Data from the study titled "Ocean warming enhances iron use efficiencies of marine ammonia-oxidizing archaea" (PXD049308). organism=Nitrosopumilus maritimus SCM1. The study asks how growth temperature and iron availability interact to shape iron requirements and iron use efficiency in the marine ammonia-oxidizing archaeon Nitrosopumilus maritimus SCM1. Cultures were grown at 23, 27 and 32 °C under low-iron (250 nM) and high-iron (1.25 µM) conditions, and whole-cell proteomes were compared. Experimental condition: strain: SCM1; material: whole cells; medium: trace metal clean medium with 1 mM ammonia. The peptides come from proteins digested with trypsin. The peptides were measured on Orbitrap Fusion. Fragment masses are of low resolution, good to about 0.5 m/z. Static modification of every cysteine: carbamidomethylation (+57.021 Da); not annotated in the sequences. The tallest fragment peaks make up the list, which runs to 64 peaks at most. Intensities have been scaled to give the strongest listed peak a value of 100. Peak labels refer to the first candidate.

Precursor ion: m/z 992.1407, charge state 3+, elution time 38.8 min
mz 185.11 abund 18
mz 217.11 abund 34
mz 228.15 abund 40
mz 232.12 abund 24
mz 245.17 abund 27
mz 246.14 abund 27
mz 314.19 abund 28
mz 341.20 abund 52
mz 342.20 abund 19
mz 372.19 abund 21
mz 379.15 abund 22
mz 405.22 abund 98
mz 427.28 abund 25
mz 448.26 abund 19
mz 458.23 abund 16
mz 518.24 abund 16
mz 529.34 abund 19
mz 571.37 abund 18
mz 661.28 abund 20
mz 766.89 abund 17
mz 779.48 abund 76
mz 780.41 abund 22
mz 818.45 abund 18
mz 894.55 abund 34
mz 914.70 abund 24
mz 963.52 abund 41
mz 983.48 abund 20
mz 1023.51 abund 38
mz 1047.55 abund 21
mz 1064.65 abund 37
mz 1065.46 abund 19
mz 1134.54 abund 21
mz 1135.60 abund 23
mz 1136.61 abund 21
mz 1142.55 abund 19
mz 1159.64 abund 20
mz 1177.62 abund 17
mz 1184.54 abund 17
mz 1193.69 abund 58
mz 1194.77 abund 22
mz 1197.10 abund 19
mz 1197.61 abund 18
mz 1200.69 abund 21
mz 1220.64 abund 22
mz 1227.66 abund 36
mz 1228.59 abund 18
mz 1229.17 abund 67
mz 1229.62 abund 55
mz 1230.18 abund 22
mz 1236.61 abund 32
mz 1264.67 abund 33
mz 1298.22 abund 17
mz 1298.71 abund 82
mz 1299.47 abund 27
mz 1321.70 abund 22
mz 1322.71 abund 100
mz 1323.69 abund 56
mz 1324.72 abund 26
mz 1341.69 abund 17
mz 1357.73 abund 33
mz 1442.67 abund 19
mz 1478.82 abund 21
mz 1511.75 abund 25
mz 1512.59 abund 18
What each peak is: 779.48 y7, 894.55 y8 +D, 1023.51 y9 +E, 1136.61 y10 +L, 1193.69 y11 +G, 1322.71 y12 +E, 766.89 y14 2+ +PI, 1229.17 y23 2+, 245.17 b2 +ML, 405.22 b3 +C, 518.24 b4 +I, 1184.54 b10, 1442.67 b13 +SNG, 217.11 a2, 780.41 y7 iso1, 1194.77 y11 iso1, 1323.69 y12 iso1
Peptide call: MLCIPM[Oxidation]DHGISNGPIEGLEDPASTIYK (confidence 90%)
Monoisotopic mass: 2973.3922 Da | Precursor mass error: +2.7 ppm | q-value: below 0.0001 | Taxon: Nitrosopumilus maritimus | Residues whose order the peaks leave open: M1-L2, P5-I10, S11-G13, P14-I15, P21-K27